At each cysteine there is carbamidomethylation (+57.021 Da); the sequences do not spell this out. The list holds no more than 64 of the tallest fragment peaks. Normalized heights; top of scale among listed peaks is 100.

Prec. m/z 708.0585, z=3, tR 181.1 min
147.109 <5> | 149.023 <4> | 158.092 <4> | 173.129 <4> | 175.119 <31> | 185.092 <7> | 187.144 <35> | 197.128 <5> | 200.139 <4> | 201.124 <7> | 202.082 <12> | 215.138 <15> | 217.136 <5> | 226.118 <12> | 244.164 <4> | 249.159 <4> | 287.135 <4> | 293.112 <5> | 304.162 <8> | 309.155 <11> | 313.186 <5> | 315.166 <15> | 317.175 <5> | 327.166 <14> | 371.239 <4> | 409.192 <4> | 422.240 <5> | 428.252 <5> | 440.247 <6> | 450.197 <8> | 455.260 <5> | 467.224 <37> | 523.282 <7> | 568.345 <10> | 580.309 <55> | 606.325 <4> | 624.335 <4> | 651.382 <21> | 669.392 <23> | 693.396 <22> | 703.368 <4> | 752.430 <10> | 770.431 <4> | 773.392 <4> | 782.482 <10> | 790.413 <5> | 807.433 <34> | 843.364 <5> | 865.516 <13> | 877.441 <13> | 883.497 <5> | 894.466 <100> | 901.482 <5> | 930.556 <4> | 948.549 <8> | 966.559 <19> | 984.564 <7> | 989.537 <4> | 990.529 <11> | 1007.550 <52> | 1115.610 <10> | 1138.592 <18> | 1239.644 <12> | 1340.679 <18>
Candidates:
#1 TIKPQTITTMLSNLLYER - very high
Modifications: none
Chemical formula: C94H160N24O29S
Calculated mass: 2121.1504 Da
Mass error: +1.6 ppm
Cleavages seen: 14 of 17
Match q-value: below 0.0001
Source protein: Proteasome subunit beta (G4LUJ6)
Observed mass: 2121.154 Da
Residues the ladder does not order: T1-I2, K3-Q5
Matched peaks: 158.092 (y1-NH3); 173.129 (int LS-CO); 175.119 (y1); 187.144 (a2); 197.128 (b2-H2O); 201.124 (int LS); 202.082 (int SN); 215.138 (b2); 226.118 (int PQ); 287.135 (y2-NH3); 293.112 (int YE); 304.162 (y2); 309.155 (int PQT-H2O); 315.166 (int LSN); 327.166 (int PQT); 428.252 (int LSNL); 440.247 (int PQTI); 450.197 (y3-NH3); 455.260 (int KPQT); 467.224 (y3); 568.345 (b5); 580.309 (y4); 651.382 (b6-H2O); 669.392 (b6); 693.396 (y5); 782.482 (b7); 790.413 (y6-NH3); 807.433 (y6); 865.516 (b8-H2O); 877.441 (y7-NH3); 894.466 (y7); 901.482 (b16-NH3^2+); 966.559 (b9-H2O); 984.564 (b9); 989.537 (y8-H2O); 990.529 (y8-NH3); 1007.550 (y8); 1115.610 (b10); 1138.592 (y9); 1239.644 (y10); 1340.679 (y11)

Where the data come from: Species sampled: Schistosoma mansoni. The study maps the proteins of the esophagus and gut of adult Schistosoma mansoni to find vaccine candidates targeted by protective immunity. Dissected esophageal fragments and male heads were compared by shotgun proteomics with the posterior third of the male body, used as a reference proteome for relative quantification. Sample conditions: material: male posterior third (back end); time: adult, 45 days after mouse infection; sex: male. Proteins were subjected to digestion with trypsin.